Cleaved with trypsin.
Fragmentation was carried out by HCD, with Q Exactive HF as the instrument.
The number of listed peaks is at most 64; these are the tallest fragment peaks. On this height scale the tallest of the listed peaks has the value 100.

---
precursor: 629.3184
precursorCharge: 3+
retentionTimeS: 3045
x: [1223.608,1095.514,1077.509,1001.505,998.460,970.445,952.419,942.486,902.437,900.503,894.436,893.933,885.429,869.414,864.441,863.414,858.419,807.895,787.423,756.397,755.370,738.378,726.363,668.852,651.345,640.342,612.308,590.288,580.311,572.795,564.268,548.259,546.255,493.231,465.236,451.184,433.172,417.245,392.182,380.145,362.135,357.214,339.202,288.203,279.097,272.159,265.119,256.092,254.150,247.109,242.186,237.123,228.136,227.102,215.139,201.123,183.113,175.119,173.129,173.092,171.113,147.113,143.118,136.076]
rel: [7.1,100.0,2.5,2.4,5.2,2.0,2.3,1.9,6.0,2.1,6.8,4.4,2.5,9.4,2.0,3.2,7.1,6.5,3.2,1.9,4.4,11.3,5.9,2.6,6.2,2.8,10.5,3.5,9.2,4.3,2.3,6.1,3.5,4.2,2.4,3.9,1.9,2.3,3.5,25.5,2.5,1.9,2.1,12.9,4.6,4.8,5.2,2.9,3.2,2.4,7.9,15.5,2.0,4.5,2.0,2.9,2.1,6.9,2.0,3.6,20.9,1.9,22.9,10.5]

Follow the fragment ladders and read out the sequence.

The precursor is at m/z 629.3184, its charge is 3+, and its neutral mass is 1884.933 Da.

y-ion ladder, read starting at the C-terminus, from H2O plus a proton (19.018):
y1 175.119: +156.101 = R
y2 288.203: +113.084 = L/I
y3 417.245: +129.042 = E
y4 580.311: +163.066 = Y
y5 651.345: +71.034 = A
y6 738.378: +87.033 = S
y7 869.414: +131.036 = M
y8 998.460: +129.046 = E
y9 1095.514: +97.054 = P
y10 1223.608: +128.094 = K
Delta (MH+ - last y): 662.33 = residues left unassigned

b-ion series, N-terminus onward, starting at 1.007 (a proton):
b2 171.113: +170.106 = a gap that may be A + V, or G + L/I (this step gives no order)
b3 272.159: +101.046 = T

The complement of y 1223.608 lies 391.18 from b 272.159: residues left unassigned

These steps get as far as <170.106>T<391.18>KPEMSAYELR, leaving the gaps open. Read L as L or I.

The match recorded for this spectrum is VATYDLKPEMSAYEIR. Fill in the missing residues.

170.106 Da is VA, whose residues add up to 170.106.
391.18 Da is YDL, whose residues add up to 391.174.
The peptide's calculated mass is 1884.929 Da.

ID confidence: near certain, 99%
Peaks accounted for: 136.076 [immonium Y], 143.118 [a2], 171.113 [b2], 173.092 [int(AT)], 175.119 [y1], 227.102 [int(PE)], 237.123 [int(TY-CO)], 242.186 [int(LK)], 247.109 [int(TY-H2O)], 254.150 [b3-H2O], 265.119 [int(TY)], 272.159 [b3], 279.097 [int(YD)], 288.203 [y2], 357.214 [int(DLK)], 362.135 [int(TYD-H2O)], 380.145 [int(TYD)], 392.182 [int(YDL)], 417.245 [y3], 451.184 [int(ATYD)], 493.231 [int(TYDL)], 548.259 [y9 2+], 580.311 [y4], 612.308 [y10 2+], 651.345 [y5], 668.852 [y11 2+], 726.363 [y12 2+], 738.378 [y6], 807.895 [y13 2+], 858.419 [y14 2+], 869.414 [y7], 885.429 [y15-NH3 2+], 893.933 [y15 2+], 894.436 [y15 2+ M+1], 998.460 [y8], 1077.509 [y9-H2O], 1095.514 [y9], 1223.608 [y10]